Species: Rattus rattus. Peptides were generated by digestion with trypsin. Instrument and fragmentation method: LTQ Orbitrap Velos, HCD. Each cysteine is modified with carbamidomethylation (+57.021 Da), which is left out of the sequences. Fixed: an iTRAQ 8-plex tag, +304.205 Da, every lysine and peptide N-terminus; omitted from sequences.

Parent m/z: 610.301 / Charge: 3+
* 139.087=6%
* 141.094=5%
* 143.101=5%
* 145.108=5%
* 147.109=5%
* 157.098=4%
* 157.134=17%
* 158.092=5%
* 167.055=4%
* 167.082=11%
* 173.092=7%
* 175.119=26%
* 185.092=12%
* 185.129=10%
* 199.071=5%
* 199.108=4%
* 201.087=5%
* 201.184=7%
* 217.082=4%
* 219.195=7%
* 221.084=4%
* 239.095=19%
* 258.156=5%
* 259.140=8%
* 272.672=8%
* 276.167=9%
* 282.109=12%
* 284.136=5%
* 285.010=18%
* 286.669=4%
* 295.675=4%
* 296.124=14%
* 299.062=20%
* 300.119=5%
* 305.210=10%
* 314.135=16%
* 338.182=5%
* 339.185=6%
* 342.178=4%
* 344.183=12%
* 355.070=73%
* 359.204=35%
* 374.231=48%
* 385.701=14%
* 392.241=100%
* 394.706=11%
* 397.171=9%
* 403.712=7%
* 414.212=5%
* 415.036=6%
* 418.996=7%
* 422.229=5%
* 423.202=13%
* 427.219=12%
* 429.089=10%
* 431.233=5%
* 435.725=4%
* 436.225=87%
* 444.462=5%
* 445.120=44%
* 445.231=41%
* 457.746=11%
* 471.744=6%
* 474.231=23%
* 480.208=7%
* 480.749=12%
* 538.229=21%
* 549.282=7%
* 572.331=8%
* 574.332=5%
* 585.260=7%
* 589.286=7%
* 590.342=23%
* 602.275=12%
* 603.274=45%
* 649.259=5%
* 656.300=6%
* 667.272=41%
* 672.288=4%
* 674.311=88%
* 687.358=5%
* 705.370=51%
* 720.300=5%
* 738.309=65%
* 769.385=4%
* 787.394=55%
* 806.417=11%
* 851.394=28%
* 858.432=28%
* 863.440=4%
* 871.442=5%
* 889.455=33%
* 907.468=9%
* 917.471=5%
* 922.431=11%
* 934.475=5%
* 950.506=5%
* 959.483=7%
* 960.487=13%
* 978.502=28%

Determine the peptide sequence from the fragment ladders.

The uncharged mass of the precursor at m/z 610.301 (3+) is 1827.881 Da.

y series (read from the C-terminus; start 19.018, water plus a proton):
y1 175.119: +156.101 = R
y2 276.167: +101.048 = T
y3 423.202: +147.035 = M(+15.99)
y4 538.229: +115.027 = D
y5 667.272: +129.043 = E
y6 738.309: +71.037 = A
y7 851.394: +113.085 = L/I
y8 922.431: +71.037 = A
From the end of the y ladder to the whole peptide (MH+): 906.46 = a gap, left open

b series | from N-terminus | start H+ (1.007):
b1 392.241: +391.234 = S with the terminal +304.21
b3 590.342: +198.101 = a gap that could be P + T
b4 705.370: +115.028 = D
b5 806.417: +101.047 = T
b6 907.468: +101.051 = T
b7 978.502: +71.034 = A

These singly charged ions give only part of the sequence: S[198.101]DTTALAEDM(ox)TR. Leu and Ile weigh the same, so both are written L.

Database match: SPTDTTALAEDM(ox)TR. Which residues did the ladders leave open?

198.101 = PT (calculated 198.100)
Calculated mass 1827.883 Da; observed 1827.881 Da.

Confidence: very high, 99%
Identified fragments:
392.241	b1
674.311	y6-CH4SO
738.309	y6
787.394	y7-CH4SO
705.370	b4
603.274	y5-CH4SO
667.272	y5
359.204	y3-CH4SO
889.455	b6-H2O
851.394	y7
858.432	y8-CH4SO
978.502	b7
175.119	y1
474.231	y4-CH4SO
590.342	b3
538.229	y4
314.135	PTD internal
296.124	PTD-H2O internal
960.487	b7-H2O
423.202	y3
806.417	b5
922.431	y8
305.210	intact tag
276.167	y2
907.468	b6
572.331	b3-H2O
259.140	y2-NH3
959.483	y9-CH4SO
158.092	y1-NH3
720.300	y6-H2O
258.156	y2-H2O
649.259	y5-H2O
687.358	b4-H2O
950.506	a7